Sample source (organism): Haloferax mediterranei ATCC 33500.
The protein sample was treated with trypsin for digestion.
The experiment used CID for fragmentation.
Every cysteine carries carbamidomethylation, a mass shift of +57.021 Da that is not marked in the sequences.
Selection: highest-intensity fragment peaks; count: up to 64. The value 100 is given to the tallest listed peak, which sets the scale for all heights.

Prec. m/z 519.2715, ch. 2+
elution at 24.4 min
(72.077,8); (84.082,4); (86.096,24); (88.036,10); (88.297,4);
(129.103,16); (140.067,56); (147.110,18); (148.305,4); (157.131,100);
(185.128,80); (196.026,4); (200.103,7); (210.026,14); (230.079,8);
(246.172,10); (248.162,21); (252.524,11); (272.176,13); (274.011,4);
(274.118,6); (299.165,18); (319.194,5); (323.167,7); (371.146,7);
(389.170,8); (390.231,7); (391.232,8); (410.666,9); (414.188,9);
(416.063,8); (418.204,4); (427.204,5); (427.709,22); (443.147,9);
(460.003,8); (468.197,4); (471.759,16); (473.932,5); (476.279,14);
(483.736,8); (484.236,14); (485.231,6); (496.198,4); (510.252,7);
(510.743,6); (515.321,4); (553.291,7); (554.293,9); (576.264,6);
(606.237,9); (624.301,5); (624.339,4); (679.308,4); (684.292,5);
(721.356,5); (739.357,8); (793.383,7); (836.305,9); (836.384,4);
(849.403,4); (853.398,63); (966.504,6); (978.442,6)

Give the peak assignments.
y1 = 147.110; y2 = 248.162; y3 = 319.194; y4 = 390.231; y5 = 553.291; y6 = 624.339; y7 = 739.357; y8 = 853.398; y8++ = 427.204; y9++ = 483.736; b2 = 185.128; b3 = 299.165; b4 = 414.188; b5 = 485.231; y1-H2O = 129.103; y7-H2O = 721.356; y8-NH3 = 836.384; y8-H2O++ = 418.204; b5-NH3 = 468.197; a2 = 157.131; parent-H2O++ = 510.252; parent-NH3++ = 510.743; imm L/I = 86.096

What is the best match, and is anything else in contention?
- ALNDAYAATK 90%